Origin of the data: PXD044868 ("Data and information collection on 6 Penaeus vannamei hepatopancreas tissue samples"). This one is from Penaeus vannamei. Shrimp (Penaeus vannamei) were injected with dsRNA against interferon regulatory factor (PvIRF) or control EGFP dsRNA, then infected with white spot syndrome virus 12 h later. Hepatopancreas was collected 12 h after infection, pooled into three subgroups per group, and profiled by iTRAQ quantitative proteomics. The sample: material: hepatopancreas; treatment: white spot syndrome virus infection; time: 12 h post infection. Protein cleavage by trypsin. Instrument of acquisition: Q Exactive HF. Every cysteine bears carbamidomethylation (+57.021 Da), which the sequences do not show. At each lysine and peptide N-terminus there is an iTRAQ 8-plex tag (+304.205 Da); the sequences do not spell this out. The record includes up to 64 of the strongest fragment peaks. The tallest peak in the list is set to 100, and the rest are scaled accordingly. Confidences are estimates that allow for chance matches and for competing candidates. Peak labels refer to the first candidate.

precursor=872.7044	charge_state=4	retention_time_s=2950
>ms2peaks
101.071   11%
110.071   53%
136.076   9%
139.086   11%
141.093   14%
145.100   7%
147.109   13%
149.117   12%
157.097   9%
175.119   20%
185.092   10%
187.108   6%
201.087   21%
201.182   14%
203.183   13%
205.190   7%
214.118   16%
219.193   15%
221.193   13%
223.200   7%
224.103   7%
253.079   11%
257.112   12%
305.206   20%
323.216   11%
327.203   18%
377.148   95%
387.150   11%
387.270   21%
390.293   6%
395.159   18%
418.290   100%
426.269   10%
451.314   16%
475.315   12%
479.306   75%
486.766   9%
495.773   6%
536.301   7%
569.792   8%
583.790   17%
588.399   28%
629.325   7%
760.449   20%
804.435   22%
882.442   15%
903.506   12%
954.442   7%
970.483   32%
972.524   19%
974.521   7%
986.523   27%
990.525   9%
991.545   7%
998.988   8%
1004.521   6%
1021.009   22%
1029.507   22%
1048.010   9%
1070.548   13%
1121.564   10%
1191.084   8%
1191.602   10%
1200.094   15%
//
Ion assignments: y1 +R 175.12; y3 +VL 387.27; y10 986.52; y19^2 970.48; y20^2 +T 1021.01; y21^2 +V 1070.55; y24^2 +GTT 1200.09; b1 +L 418.29; b5 804.44; b6 +V 903.51; b7 +S 990.53; y24-18^2 1191.08; y24-17^2 1191.60; b7-18 972.52; internal PSSD 387.15
Ranking:
  LPSSDVSVGTTVTPTGWGRPSDS(-18.01)ASGISDVLR (10%)
  LPSSDVSVGTTVTPTGWGRPSDSAS(-18.01)GISDVLR (10%)
  LPSSDVSVGTTVTPTGWGRPSDSASGIS(-18.01)DVLR (10%)
  LPSSDVSVGTTVTPTGWGRPSDSASGISD(-18.01)VLR (5%)
Localization is not certain.
Neutral mass: 3486.788 Da